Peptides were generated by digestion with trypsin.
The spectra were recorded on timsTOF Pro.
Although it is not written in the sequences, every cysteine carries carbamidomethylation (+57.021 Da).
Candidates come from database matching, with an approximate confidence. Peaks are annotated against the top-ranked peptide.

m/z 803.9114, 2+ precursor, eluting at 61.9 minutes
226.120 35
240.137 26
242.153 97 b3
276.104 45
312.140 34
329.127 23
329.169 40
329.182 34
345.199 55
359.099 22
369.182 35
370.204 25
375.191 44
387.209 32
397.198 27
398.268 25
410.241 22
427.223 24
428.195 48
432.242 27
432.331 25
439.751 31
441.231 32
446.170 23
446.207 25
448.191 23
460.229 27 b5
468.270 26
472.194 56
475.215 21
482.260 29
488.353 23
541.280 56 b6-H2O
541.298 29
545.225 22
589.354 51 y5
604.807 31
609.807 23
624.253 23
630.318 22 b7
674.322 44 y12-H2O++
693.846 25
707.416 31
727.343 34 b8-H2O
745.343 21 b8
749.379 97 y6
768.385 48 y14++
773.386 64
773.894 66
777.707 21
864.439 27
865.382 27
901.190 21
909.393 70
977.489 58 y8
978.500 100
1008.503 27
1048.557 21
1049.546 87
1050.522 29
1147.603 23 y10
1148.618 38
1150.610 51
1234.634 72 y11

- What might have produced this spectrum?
  AIGMSVADLCESILK
Certainty: very strong

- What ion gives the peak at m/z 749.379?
  The ion at m/z 749.379 is y6, corresponding to the last 6 residues (CESILK), charge 1+.

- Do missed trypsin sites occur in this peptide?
  None present.